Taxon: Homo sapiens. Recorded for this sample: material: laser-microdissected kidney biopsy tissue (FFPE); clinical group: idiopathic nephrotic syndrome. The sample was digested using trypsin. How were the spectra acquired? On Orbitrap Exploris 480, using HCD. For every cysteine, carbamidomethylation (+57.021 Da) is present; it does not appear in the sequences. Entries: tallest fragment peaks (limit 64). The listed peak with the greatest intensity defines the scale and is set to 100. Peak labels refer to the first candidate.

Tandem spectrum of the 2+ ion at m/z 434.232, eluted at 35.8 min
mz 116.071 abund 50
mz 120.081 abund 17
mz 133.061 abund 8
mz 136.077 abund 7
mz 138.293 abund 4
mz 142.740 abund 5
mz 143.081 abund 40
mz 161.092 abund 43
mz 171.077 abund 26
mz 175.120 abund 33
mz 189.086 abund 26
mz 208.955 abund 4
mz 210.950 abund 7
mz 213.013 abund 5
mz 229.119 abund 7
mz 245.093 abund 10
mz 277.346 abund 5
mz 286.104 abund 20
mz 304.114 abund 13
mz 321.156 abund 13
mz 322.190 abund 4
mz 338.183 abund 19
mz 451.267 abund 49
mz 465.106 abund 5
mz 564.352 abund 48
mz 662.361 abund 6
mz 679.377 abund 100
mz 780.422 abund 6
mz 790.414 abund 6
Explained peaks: 175.120 y1 +R | 338.183 y2 +Y | 451.267 y3 +L | 564.352 y4 +I | 679.377 y5 +D | 780.422 y6 +T | 189.086 b2 +ST | 304.114 b3 +D | 321.156 y2-NH3 | 662.361 y5-NH3 | 171.077 b2-H2O | 286.104 b3-H2O | 161.092 a2 | 229.119 DI internal | 136.077 immonium Y
Assignment: STDILYR [0.99]
PTMs: none; Formula: C38H62N10O13; Matched intensity: 71%; Cleavages seen: 6 of 6; Neutral mass: 866.449 Da; Order not fixed by the main ion series: none